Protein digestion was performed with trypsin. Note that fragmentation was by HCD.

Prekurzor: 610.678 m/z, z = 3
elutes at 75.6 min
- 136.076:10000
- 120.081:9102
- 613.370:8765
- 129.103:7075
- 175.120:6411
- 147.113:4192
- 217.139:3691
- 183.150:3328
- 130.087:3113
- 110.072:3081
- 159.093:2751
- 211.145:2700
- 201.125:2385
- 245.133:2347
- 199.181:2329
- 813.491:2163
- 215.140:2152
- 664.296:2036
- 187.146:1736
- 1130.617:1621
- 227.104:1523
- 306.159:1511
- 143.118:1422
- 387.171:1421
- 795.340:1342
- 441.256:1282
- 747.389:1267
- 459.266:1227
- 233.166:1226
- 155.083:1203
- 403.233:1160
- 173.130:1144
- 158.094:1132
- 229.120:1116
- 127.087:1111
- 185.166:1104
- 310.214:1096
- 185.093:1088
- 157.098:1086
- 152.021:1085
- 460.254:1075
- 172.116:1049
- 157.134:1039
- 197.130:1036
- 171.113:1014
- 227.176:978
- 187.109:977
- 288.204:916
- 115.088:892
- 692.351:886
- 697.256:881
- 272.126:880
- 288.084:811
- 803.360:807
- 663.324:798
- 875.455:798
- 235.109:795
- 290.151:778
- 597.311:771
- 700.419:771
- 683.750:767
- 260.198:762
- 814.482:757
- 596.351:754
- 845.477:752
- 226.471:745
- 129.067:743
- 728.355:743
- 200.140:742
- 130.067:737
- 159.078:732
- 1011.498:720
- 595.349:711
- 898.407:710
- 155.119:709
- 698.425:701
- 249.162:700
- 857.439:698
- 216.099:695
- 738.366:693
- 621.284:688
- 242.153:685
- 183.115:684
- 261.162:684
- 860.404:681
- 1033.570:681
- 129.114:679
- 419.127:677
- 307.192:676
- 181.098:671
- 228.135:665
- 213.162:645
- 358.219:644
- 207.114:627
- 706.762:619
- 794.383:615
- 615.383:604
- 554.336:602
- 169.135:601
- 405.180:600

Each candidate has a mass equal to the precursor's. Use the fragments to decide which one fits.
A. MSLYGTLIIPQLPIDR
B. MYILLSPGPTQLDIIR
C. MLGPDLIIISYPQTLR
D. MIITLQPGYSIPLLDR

Which one? D, MIITLQPGYSIPLLDR. Matches (b and y ions) = 5 for A, 3 for B, 3 for C and 12 for D.

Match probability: 0.99
Fragment matches: 129.114 [imm(R)] | 136.076 [imm(Y)] | 158.094 [y1-NH3] | 175.120 [y1] | 217.139 [a2] | 245.133 [b2] | 290.151 [y2] | 307.192 [y5++] | 358.219 [b3] | 403.233 [y3] | 405.180 [internal PGYS] | 441.256 [b4-H2O] | 459.266 [b4] | 554.336 [b5-H2O] | 595.349 [y5-H2O] | 596.351 [y5-NH3] | 613.370 [y5] | 700.419 [b6] | 813.491 [y7] | 1033.570 [y9] | 1130.617 [y10]